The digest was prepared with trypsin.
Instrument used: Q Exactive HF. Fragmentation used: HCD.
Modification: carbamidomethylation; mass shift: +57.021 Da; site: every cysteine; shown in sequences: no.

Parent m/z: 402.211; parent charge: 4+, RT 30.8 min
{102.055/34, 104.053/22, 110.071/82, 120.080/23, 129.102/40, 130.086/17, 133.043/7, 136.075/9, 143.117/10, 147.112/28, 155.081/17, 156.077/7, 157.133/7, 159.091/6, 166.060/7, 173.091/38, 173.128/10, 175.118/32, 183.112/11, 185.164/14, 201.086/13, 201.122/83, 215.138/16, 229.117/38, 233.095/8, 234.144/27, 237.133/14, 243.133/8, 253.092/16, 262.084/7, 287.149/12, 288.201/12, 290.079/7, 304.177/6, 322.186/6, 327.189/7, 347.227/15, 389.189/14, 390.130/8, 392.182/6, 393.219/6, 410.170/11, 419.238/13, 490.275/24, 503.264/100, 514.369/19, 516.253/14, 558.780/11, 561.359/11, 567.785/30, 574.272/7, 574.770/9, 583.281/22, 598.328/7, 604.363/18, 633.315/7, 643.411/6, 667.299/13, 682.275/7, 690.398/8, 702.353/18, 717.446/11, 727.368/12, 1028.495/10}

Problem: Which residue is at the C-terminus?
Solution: K = lysine.

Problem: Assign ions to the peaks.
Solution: a2 = 201.122, H immonium = 110.071, y1-18 = 129.102, b2 = 229.117, E immonium = 102.055, y1 = 147.112, y2 = 234.144, y10(2+) = 583.281, y1-17 = 130.086, y3 = 347.227, y10(3+) = 389.189, y6 = 727.368, y9 = 1028.495, y10-17(2+) = 574.770, y5 = 598.328, y10-18(2+) = 574.272

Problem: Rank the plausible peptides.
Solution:
  IDLVHDSVENHLSK (99%)

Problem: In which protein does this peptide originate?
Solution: Tektin (LOC116301753, A0A6P8IIY5, Actinia tenebrosa), residues 204 to 217.

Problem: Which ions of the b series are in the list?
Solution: b2.